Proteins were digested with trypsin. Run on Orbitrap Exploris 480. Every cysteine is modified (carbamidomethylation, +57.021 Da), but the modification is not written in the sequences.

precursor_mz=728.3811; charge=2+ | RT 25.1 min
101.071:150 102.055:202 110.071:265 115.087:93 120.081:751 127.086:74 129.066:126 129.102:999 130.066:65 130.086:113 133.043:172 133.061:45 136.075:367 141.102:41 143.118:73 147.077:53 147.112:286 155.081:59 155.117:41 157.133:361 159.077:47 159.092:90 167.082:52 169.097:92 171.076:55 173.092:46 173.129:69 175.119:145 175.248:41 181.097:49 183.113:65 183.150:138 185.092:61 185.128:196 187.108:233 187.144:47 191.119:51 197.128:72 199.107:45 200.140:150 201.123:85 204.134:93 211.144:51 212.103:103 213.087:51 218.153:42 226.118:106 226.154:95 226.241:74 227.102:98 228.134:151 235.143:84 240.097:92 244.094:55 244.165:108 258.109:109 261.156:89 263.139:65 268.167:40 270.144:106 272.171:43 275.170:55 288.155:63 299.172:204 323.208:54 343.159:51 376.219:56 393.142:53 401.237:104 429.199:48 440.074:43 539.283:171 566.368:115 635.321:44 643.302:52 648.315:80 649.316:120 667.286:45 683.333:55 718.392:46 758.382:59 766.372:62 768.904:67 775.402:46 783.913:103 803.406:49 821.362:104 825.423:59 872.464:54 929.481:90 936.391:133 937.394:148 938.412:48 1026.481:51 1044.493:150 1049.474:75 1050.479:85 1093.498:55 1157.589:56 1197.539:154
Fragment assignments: 147.112 = y1 | 204.134 = y2 | 275.170 = y3 | 376.219 = y4 | 539.283 = y5 | 872.464 = y8 | 929.481 = y9 | 1044.493 = y10 | 1157.589 = y11 | 185.128 = b2 | 299.172 = b3 | 129.102 = y1-H2O | 130.086 = y1-NH3 | 187.108 = y2-NH3 | 1026.481 = y10-H2O | 157.133 = a2 | 343.159 = internal NLD | 393.142 = internal DGGY | 136.075 = Imm-Y
First choice: ALNLDGGYIYTAGK - very strong, 99%
Modifications: none
Precursor error: +4.9 ppm
Bonds covered: 10 of 13
Termini: one end was not made by the enzyme
Stretches of unproven order: A1-L2, G7-I9